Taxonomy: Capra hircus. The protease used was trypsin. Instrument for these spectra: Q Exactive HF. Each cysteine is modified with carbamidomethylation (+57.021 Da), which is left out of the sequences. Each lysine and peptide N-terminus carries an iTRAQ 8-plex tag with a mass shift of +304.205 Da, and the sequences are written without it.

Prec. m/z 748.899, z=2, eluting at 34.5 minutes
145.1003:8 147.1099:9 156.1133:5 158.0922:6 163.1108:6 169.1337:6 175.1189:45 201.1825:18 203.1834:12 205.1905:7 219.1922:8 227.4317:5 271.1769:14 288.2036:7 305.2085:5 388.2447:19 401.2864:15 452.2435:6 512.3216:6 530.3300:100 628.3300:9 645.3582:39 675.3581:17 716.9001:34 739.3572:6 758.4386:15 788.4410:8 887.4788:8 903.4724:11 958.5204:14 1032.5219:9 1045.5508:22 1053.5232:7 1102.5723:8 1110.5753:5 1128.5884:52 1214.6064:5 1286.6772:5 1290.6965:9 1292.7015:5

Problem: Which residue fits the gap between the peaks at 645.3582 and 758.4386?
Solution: Here the gap is 113.0804, a match for leucine or isoleucine (L/I) with its residue mass of 113.0841.

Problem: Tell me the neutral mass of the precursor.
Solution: Evaluating 2 × (m/z − 1.00728) gives 1495.783 Da.

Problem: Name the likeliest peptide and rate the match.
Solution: M[Oxidation]SAEIN[Deamidated]EIIR
Probability: 99%

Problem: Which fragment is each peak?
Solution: {"y1-NH3": 158.0922, "y1": 175.1189, "y2-NH3": 271.1769, "y2": 288.2036, "y3": 401.2864, "b1": 452.2435, "y4-H2O": 512.3216, "y4": 530.3300, "y5-NH3": 628.3300, "y5": 645.3582, "b4-CH4SO": 675.3581, "p-CH4SO^2+": 716.9001, "b4": 739.3572, "y6": 758.4386, "b5-CH4SO": 788.4410, "y7": 887.4788, "b6-CH4SO": 903.4724, "y8": 958.5204, "y9": 1045.5508}

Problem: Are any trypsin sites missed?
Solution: No, none.

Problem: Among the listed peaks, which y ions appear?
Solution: y1, y2, y3, y4, y5, y6, y7, y8 and y9.

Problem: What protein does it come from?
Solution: Vinculin (VCL, A0A452DLF4), residues 237 to 246 (other genes whose proteins hold it: 4).